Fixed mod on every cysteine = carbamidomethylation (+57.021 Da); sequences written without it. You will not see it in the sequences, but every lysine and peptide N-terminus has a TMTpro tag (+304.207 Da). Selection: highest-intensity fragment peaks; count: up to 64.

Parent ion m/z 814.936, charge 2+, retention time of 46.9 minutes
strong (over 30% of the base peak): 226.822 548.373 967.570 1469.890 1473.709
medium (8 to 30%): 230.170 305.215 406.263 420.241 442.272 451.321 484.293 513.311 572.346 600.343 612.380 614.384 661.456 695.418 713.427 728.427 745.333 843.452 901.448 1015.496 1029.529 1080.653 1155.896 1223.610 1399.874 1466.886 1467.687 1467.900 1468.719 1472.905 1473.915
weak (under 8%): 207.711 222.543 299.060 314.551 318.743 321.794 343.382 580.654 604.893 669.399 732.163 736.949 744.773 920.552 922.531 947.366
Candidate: TGHWDNYK, very high, 99%
Formula: C62[13C]14H111N15[15N]4O20; Matched intensity: 20%; Bond coverage: 6 of 7; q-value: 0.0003
Explained peaks: 728.427 y3, 600.343 b3, 901.448 b5, 451.321 y1, 406.263 b1, 843.452 y4, 614.384 y2, 1015.496 b6, 1223.610 y7, 572.346 a3, 1029.529 y5, 305.215 intact tag

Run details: Digestion of the proteins employed trypsin. Instrument = Orbitrap Fusion Lumos.